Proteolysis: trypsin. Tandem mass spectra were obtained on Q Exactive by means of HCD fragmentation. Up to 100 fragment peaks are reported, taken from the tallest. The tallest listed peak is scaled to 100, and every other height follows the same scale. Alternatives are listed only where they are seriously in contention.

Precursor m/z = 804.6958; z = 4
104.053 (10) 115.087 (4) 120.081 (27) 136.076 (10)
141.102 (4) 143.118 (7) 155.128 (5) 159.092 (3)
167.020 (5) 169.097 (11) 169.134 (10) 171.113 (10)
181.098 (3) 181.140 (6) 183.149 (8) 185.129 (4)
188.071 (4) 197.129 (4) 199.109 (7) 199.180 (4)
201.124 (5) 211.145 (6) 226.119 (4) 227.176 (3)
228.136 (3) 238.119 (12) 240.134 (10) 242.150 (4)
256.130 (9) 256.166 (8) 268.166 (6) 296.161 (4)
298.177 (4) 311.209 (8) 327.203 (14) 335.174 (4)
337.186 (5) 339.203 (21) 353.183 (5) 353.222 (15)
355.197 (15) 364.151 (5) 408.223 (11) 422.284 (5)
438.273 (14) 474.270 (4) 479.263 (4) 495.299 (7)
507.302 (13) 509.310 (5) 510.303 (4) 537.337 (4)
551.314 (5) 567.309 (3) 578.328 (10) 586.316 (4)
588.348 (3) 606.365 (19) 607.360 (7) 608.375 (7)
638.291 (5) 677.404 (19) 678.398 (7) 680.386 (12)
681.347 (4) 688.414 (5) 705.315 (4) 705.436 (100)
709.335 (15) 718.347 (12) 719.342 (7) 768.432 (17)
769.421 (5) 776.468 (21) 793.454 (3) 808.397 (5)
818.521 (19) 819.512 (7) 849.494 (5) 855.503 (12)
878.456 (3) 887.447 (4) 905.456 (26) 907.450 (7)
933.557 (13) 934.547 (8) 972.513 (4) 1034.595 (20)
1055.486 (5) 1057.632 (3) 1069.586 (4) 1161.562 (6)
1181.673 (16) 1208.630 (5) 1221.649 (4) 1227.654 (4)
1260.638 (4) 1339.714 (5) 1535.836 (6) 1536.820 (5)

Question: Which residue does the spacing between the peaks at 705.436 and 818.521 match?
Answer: With a residue mass of 113.084, leucine or isoleucine (L/I) matches the gap of 113.085.

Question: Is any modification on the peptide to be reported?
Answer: Yes. Mods: a heavy SILAC label on R33.

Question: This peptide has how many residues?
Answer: 33 residues in total.

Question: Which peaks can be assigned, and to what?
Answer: imm M at 104.053, imm F at 120.081, AP-CO internal at 141.102, a(2) at 143.118, AP internal at 169.097, VP-CO internal at 169.134, b(2) at 171.113, PT-H2O internal at 181.098, y(1) at 181.140, IP-CO internal at 183.149, VP internal at 197.129, PT internal at 199.109, IS internal at 201.124, IP internal at 211.145, NI internal at 228.136, PTG-H2O internal at 238.119, APA internal at 240.134, AAV internal at 242.150, PTG internal at 256.130, b(3) at 268.166, PPT internal at 296.161, VPT internal at 298.177, a(4) at 311.209, APAP internal at 337.186, b(4) at 339.203, PPTG internal at 353.183, y(6)++ at 353.222, VPTG internal at 355.197, FTD internal at 364.151, PAPAA internal at 408.223, PAAVV internal at 438.273, y(4) at 495.299, b(7) at 578.328, b(8) at 677.404, y(6)-NH3 at 688.414, y(6) at 705.436, y(14)++ at 768.432, b(9) at 776.468, y(7) at 818.521, b(10)-H2O at 855.503, y(8) at 933.557, y(9) at 1034.595, y(10) at 1181.673

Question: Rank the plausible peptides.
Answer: VAPAPAAVVPPTGPGMAPVPTGVFTDIPISNIR(+6)
How sure: 99%
Close rivals: n/a

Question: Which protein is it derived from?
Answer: Dihydrolipoyllysine-residue acetyltransferase component of pyruvate dehydrogenase complex, mitochondrial (DLAT, P10515), residues 397 to 429.

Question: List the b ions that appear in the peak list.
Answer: b2, b3, b4, b7, b8 and b9.